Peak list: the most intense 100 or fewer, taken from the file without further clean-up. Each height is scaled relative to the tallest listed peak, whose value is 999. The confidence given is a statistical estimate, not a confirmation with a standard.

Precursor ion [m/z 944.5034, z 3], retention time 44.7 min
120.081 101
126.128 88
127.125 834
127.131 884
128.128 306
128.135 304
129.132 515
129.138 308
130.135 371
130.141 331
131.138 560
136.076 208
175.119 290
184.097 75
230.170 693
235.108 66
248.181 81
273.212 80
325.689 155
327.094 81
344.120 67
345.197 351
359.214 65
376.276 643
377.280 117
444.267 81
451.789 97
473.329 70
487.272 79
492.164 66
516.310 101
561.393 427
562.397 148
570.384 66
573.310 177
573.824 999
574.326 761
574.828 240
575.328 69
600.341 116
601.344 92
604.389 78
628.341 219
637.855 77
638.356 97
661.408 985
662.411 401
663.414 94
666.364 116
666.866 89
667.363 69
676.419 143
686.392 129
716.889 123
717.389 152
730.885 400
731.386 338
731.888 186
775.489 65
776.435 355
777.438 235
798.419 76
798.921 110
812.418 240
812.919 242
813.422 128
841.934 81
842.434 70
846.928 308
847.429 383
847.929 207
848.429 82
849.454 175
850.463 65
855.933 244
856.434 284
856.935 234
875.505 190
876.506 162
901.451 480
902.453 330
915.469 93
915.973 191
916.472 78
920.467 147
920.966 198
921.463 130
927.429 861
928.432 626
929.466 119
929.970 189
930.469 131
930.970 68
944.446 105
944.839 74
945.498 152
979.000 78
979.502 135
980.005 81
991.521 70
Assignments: y1 (376.276), y2 (604.389), y3 (661.408), y4 (776.435), y5 (875.505), b1 (345.197), b2 (444.267), b4(2+) (451.789), b5(2+) (516.310), b6(2+) (573.824), b7(2+) (637.855), b8(2+) (666.364), b9(2+) (730.885), b10(2+) (812.418), b11(2+) (855.933), b12(2+) (929.466), b13(2+) (979.000), b11-18(2+) (846.928), b12-18(2+) (920.467), int. SF (235.108), immonium F (120.081), immonium Y (136.076), intact tag (230.170), reporter ion (126.128), reporter ion (127.125), reporter ion (127.131), reporter ion (128.128), reporter ion (128.135), reporter ion (129.132), reporter ion (129.138), reporter ion (130.135), reporter ion (130.141), reporter ion (131.138), y1+i (377.280), b6(2+)+i (574.326), b6(2+)+2i (574.828), b6(2+)+3i (575.328), b7(2+)+i (638.356), y3+i (662.411), y3+2i (663.414), b8(2+)+i (666.866), b8(2+)+2i (667.363), b9(2+)+i (731.386), b9(2+)+2i (731.888), y4+i (777.438), b10(2+)+i (812.919), b10(2+)+2i (813.422), b11-18(2+)+i (847.429), b11-18(2+)+2i (847.929), b11-18(2+)+3i (848.429), b11(2+)+i (856.434), b11(2+)+2i (856.935), y5+i (876.506), b12-18(2+)+i (920.966), b12-18(2+)+2i (921.463), b12(2+)+i (929.970), b12(2+)+2i (930.469), b12(2+)+3i (930.970), b13(2+)+i (979.502), b13(2+)+2i (980.005)
Proposed peptide: (+229.16)-DVTK(+229.16)EDQGEYSFVVDGK(+100.02)K(+229.16)
Reliability: 0.90
PTMs: a TMT 6/10/11-plex tag on the N-terminus, a TMT 6/10/11-plex tag on K4, succinylation on K17 and a TMT 6/10/11-plex tag on K18 | Chemical formula: C117[13C]12H202N25[15N]3O42 | Theoretical neutral mass: 2830.4845 Da | Matched intensity: 71% | Backbone bonds with an ion: 16 of 17 | Measured neutral mass: 2830.488 Da | Order not fixed by the main ion series: T3-K4

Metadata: In terms of species, the sample is from Mus musculus. The sample: strain: C57BL/6 background; material: tibialis anterior muscle; health: mixed: healthy and Duchenne muscular dystrophy models; multiplexed genotypes: wild type, mdx, mdx52 (3 mice each); fraction: IEF fraction 10. Proteolysis was carried out with trypsin. For these measurements the instrument was Q Exactive and fragmentation was done by HCD.